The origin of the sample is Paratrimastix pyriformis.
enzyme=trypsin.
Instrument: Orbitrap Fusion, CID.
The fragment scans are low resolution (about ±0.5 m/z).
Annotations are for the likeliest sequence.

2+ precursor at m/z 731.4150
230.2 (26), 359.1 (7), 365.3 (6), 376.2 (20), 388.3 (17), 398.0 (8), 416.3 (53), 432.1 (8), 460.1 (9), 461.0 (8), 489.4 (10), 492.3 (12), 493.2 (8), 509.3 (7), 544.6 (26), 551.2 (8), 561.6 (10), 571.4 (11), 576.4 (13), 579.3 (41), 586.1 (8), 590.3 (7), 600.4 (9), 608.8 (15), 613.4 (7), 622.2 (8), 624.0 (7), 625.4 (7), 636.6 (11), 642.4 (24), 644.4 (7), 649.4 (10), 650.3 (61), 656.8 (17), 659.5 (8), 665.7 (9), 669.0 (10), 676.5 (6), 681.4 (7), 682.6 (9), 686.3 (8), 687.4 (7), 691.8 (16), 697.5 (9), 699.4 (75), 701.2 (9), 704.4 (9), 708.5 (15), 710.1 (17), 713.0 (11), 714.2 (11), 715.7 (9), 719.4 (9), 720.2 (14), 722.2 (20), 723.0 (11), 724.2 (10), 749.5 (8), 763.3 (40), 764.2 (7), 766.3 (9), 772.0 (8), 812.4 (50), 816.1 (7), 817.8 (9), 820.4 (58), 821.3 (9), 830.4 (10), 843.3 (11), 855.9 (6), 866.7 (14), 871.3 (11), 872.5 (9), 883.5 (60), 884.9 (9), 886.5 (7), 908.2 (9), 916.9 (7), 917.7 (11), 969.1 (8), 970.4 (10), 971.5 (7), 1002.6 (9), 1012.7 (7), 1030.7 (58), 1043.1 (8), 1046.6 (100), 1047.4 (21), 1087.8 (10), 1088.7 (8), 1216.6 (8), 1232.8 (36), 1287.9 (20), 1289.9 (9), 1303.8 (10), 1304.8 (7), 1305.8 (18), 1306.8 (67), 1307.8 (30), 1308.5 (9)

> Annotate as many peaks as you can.
432.1 → y3 +WAR
642.4 → y5 +PL
699.4 → y6 +G
812.4 → y7 +L
883.5 → y8 +A
1046.6 → y9 +Y
416.3 → b1 +[TMT6plex]-W
579.3 → b2 +Y
650.3 → b3 +A
763.3 → b4 +L
820.4 → b5 +G
1030.7 → b7 +PL
1216.6 → b8 +W
625.4 → y5-NH3
681.4 → y6-H2O
1012.7 → b7-H2O
388.3 → a1
551.2 → a2
1002.6 → a7
764.2 → b4 iso1
821.3 → b5 iso1
1047.4 → y9 iso1

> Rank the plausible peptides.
{"[TMT6plex]-WYALGPLWAR": "very strong"}